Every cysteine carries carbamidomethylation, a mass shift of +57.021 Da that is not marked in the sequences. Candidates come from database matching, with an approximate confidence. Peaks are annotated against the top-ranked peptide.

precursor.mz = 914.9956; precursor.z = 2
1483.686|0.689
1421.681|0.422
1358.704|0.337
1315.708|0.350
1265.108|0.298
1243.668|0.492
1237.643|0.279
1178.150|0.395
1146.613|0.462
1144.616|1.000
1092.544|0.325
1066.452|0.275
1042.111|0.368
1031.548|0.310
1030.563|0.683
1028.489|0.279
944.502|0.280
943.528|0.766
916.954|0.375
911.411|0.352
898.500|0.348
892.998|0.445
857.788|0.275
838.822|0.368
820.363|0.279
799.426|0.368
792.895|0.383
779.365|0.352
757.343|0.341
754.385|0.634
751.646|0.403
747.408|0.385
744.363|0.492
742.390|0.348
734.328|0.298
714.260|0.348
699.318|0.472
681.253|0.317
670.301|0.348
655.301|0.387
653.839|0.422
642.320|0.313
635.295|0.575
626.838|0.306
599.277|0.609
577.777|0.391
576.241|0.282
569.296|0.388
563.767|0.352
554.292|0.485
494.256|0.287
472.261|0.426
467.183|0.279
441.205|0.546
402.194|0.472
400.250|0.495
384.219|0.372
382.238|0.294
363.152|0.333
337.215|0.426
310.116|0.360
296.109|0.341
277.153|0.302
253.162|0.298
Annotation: y7+ 747.41, y9+ +PV 943.53, y10+ +S 1030.56, y11+ +N 1144.62, y12+ +V 1243.67, b9+ 799.43
Best candidate: GLSLGSAVNSPVLFSPAGR (confidence 0.90)
Calculated mass: 1827.9843 Da
Precursor error: -4.2 ppm
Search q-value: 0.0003
Protein: Nuclear pore complex protein Nup133 (Nup133, Q8R0G9)
Residues: 35-53
Neutral mass: 1827.977 Da
Order not fixed by the main ion series: G1-A7, P11-V12, L13-R19

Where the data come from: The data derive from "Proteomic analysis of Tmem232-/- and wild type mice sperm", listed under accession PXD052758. The sample originates from Mus musculus. The sample: material: sperm from caudal epididymis; time: 8 weeks old; multiplexed genotypes: Tmem232 knockout and wild type. Enzyme used for proteolysis: trypsin. Instrument of acquisition: timsTOF Pro. Peaks come from MaxQuant's processed lists, in which most multiply charged fragments are given as 1+.